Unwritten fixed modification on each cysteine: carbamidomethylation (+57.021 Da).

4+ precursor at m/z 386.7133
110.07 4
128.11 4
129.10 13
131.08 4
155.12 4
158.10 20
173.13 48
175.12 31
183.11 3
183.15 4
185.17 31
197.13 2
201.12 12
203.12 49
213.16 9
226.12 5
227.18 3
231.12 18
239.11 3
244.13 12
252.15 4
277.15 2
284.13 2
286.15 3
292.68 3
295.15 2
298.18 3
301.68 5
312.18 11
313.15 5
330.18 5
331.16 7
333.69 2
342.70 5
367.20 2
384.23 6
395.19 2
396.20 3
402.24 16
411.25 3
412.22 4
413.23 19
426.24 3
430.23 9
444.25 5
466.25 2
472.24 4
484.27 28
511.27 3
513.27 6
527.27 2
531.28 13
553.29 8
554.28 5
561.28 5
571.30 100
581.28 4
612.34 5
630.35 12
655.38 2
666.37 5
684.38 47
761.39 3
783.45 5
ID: SIKDSVMVLSATHR (99%)
PTMs: none
Elemental formula: C65H114N20O21S
Theoretical neutral mass: 1542.8188 Da
Precursor error: +3.4 ppm
Peak assignments:
110.07  H immonium
173.13  a2+
175.12  y1+
183.11  b2-H2O+
185.17  int(VL-CO)
201.12  b2+
203.12  int(VM-CO)
213.16  int(VL)
231.12  int(VM)
239.11  int(TH)
244.13  int(KD)
277.15  y5-H2O++
286.15  y5++
295.15  y2-NH3+
312.18  y2+
313.15  int(KDS-H2O)
331.16  int(KDS)
333.69  y6-H2O++
342.70  y6++
396.20  y3-NH3+
413.23  y3+
426.24  b4-H2O+
430.23  int(KDSV)
444.25  b4+
466.25  y4-H2O+
484.27  y4+
513.27  b5-H2O+
531.28  b5+
553.29  y5-H2O+
554.28  y5-NH3+
571.30  y5+
612.34  b6-H2O+
630.35  b6+
666.37  y6-H2O+
684.38  y6+
761.39  b7+
783.45  y7+

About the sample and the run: Species of origin: Homo sapiens. Spectra were acquired by HCD fragmentation.